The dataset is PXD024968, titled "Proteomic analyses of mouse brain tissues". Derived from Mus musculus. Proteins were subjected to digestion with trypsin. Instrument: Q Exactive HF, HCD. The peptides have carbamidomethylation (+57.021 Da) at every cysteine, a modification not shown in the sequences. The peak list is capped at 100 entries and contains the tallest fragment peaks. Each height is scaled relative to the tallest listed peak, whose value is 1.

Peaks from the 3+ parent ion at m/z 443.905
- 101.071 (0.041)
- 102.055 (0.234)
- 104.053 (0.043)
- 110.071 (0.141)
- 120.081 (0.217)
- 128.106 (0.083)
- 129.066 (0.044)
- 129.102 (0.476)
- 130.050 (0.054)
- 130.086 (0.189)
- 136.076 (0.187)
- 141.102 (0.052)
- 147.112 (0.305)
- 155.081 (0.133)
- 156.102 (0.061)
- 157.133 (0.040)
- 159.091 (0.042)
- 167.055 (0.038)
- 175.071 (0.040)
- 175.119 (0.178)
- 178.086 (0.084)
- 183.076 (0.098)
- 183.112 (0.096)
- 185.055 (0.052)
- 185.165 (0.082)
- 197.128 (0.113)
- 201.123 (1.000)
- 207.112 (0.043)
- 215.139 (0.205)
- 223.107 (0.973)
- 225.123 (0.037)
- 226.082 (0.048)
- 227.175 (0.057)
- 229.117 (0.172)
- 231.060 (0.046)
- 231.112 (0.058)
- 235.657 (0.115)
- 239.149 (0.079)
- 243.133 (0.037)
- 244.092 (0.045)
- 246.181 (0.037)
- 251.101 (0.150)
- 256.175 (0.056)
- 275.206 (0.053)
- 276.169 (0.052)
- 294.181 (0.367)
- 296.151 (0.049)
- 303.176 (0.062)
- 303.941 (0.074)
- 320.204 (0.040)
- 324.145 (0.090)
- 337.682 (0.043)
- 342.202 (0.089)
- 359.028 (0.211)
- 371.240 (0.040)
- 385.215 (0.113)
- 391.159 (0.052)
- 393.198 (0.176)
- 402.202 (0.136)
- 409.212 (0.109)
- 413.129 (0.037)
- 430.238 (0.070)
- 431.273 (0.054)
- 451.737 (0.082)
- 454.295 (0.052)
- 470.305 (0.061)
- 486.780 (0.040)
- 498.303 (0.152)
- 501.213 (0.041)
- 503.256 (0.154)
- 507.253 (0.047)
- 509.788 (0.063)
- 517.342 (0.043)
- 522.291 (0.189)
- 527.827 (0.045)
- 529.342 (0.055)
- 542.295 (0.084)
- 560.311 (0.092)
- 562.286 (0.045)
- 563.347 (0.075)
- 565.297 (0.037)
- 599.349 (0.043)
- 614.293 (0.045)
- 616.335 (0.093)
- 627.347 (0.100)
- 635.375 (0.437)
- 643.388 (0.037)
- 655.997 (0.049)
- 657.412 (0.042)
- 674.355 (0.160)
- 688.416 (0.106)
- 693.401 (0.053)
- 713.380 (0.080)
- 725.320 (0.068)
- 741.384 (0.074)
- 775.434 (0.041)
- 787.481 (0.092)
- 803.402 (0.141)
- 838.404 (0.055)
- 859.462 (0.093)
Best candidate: DIELSEHFLVK
Posterior probability: 0.99
Modifications: none | Chemical formula: C61H96N14O19 | Matched intensity: 27% | Bonds covered: 6 of 10 | Observed mass: 1328.693 Da
Ion assignments: 201.12 -> a2+, 129.10 -> y1-H2O+, 147.11 -> y1+, 102.06 -> imm(E), 120.08 -> imm(F), 130.09 -> y1-NH3+, 229.12 -> b2+, 110.07 -> imm(H), 859.46 -> y7+, 542.30 -> y9-H2O++, 430.24 -> y7++, 486.78 -> y8++, 246.18 -> y2+, 643.39 -> y5+